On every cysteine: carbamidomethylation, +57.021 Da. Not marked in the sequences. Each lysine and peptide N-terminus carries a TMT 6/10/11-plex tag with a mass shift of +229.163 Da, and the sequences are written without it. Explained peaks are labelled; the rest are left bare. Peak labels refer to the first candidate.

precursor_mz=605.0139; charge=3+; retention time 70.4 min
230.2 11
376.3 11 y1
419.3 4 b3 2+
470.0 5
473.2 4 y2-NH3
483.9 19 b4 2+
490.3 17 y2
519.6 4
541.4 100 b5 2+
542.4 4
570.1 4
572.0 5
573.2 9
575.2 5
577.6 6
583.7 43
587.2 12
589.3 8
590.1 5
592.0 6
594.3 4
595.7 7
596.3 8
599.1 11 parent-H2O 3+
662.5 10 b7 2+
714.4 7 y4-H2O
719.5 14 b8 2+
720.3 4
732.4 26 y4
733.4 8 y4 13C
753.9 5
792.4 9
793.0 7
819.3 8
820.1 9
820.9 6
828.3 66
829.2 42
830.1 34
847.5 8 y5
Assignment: SKYEDEINK
Probability: 98%
Alternatives: n/a
Bonds covered: 5 of 8 | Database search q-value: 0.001 | Residues the ladder does not order: S1-Y3, E6-I7

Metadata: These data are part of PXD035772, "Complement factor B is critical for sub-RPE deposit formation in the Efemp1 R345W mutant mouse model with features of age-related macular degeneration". The sample is from Mus musculus. Enzyme used for proteolysis: trypsin. Instrument: Orbitrap Fusion Lumos, CID. The fragment scans are low resolution (about ±0.5 m/z).